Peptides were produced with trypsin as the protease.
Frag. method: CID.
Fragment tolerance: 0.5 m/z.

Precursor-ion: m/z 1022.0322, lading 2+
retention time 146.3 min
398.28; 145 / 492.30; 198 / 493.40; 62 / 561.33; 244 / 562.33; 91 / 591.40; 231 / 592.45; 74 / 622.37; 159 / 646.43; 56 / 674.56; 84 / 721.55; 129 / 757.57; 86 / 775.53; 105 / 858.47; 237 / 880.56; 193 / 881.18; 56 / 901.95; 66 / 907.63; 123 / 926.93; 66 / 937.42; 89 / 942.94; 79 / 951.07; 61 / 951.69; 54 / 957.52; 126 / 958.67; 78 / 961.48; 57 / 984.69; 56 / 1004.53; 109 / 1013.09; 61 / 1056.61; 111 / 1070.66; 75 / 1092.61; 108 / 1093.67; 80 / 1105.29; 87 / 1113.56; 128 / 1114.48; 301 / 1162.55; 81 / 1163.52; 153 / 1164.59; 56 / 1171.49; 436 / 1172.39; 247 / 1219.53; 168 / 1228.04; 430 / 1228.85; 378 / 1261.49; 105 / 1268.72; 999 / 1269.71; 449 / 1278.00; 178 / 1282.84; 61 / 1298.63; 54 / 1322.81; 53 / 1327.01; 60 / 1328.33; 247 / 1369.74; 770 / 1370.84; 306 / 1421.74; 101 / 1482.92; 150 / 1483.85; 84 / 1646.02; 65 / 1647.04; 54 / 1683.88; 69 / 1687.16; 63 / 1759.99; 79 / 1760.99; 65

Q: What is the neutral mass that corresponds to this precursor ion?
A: First m/z − 1.00728, then × 2: 2042.050 Da.

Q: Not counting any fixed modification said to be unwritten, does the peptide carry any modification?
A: Yes, the following: carbamidomethylation on the N-terminus.

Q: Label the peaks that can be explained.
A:
398.28  b(3)
561.33  b(4)
562.33  b(4) iso1
622.37  y(5)
646.43  a(5)
674.56  b(5)
721.55  y(6)
757.57  b(6)-H2O
775.53  b(6)
858.47  y(7)
880.56  y(15)^2
957.52  y(8)
958.67  y(8) iso1
1013.09  p-H2O^2
1056.61  y(9)
1171.49  y(10)
1172.39  y(10) iso1
1268.72  y(11)
1269.71  y(11) iso1
1322.81  b(11)
1369.74  y(12)
1370.84  y(12) iso1
1421.74  b(12)
1482.92  y(13)
1483.85  y(13) iso1
1646.02  y(14)
1647.04  y(14) iso1
1683.88  b(14)
1759.99  y(15)
1760.99  y(15) iso1

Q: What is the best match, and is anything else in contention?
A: [+57.0215]-LLNYITPDVVHVMMQGR, probability 90%

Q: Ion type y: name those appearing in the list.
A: y5, y6, y7, y8, y9, y10, y11, y12, y13, y14 and y15.

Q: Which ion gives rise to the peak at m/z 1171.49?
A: m/z 1171.49, ion y(10), the last 10 residues (DVVHVMMQGR), charge 1+.

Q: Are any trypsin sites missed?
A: The peptide contains none.